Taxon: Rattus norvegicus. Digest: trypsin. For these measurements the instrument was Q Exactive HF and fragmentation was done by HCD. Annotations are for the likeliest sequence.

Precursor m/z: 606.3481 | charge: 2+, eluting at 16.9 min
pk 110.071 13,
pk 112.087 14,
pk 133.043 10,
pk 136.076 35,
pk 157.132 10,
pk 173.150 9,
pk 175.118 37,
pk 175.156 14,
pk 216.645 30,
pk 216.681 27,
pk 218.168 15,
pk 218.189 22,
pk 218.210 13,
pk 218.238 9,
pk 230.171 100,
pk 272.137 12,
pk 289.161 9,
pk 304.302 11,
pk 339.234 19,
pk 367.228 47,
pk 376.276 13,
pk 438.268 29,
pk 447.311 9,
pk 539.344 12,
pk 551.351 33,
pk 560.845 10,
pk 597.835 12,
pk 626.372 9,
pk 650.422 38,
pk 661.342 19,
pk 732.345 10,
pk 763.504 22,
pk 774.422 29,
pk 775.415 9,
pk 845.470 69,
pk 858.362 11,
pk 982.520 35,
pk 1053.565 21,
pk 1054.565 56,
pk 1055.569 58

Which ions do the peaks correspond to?
175.118 → y1
289.161 → y2
661.342 → y5
774.422 → y6
845.470 → y7
367.228 → b1
438.268 → b2
551.351 → b3
650.422 → b4
763.504 → b5
272.137 → y2-NH3
339.234 → a1
597.835 → parent-NH3 2+
110.071 → Imm-H
112.087 → Imm-R-NH3
133.043 → Imm-C(cam)
230.171 → cleaved tag

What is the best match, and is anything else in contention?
{"[+229.1629]-HAIVIC[+57.0215]NR": "99%"}

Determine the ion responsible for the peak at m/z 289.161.
At m/z 289.161 the ion is y2, which denotes the last 2 residues (NR), charge 1+.

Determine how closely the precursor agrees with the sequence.
The expected m/z is 606.3477, making the error +0.7 ppm.

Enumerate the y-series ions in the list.
y1, y2, y5, y6 and y7.